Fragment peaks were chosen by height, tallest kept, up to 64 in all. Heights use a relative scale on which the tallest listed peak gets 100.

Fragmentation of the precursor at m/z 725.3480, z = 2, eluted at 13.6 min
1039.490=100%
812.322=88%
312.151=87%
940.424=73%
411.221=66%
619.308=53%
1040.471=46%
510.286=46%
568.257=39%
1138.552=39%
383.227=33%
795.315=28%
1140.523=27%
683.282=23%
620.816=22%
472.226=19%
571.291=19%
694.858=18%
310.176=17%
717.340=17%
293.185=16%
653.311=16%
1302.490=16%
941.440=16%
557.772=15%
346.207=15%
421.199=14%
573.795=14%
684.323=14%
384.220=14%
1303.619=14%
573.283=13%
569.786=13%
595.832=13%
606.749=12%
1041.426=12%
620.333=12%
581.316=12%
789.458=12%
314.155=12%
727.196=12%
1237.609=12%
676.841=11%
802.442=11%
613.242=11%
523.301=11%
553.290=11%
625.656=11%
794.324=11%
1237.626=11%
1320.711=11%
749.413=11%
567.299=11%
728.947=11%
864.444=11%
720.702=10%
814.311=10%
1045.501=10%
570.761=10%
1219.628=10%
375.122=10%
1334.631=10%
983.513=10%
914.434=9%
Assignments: [(310.176, "y2"), (568.257, "y4"), (683.282, "y5"), (812.322, "y6"), (940.424, "y7"), (1039.490, "y8"), (1138.552, "y9"), (569.786, "y9²⁺"), (1237.626, "y10"), (619.308, "y10²⁺"), (676.841, "y11²⁺"), (312.151, "b3"), (411.221, "b4"), (510.286, "b5"), (384.220, "b7²⁺"), (1140.523, "b10"), (570.761, "b10²⁺"), (1303.619, "b11"), (421.199, "y3-H2O"), (794.324, "y6-H2O"), (795.315, "y6-NH3"), (1219.628, "y10-H2O"), (1334.631, "y11-H2O"), (749.413, "b7-H2O"), (864.444, "b8-H2O"), (383.227, "a4")]
Proposed peptide: PDVVVKEDEEYK
Assignment confidence: 0.99
Could also be: nothing close
Molecular formula: C64H100N14O24; Theoretical neutral mass: 1448.7035 Da; Bond coverage: 10 of 11; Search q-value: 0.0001; Precursor neutral mass: 1448.681 Da; Termini: one end was not made by the enzyme; Order taken from the database: none

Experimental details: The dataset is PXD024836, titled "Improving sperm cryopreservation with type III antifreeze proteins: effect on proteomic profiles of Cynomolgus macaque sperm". Sample details: organism: Macaca fascicularis; material: sperm. Proteins were subjected to digestion with trypsin. Tandem mass spectra were obtained on timsTOF Pro.